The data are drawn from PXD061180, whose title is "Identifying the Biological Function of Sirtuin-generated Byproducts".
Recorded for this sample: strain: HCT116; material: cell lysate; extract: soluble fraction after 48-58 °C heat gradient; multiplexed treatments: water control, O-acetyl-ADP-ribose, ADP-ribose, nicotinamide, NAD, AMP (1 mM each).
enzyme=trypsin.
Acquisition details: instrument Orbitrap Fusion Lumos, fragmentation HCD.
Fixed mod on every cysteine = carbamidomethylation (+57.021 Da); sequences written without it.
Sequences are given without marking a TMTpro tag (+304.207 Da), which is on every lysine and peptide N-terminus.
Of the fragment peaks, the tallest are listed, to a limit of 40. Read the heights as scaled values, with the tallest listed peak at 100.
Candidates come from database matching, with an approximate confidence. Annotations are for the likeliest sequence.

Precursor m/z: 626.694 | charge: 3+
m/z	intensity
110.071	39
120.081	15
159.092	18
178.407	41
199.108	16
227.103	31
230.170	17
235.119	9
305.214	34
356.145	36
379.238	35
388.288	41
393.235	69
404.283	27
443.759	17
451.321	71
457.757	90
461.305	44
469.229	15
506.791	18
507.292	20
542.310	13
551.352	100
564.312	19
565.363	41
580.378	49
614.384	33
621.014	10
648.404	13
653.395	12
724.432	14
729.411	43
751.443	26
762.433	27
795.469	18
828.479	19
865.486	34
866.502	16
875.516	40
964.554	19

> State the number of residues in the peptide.
The peptide is 12 residues long.

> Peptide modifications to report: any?
Yes. On the peptide: oxidation on W11.

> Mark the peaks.
y1 = 451.321 | y2 = 653.395 | y3 = 724.432 | y4 = 795.469 | y5 = 866.502 | b5 = 762.433 | b6 = 875.516 | b7^2 = 506.791 | b8^2 = 542.310 | Imm-H = 110.071 | Imm-W = 159.092 | cleaved tag = 305.214 | b7^2+i = 507.292

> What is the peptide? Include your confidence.
LGDTALHAAAW[+15.9949]K
Posterior probability: 0.90
Probably mixed in: VFPHEVNWNK, charge 3, m/z 626.69; its peaks: b2 = 551.352 | y2 = 565.363 | b3 = 648.404 | y3 = 751.443 | y4 = 865.486 | y5 = 964.554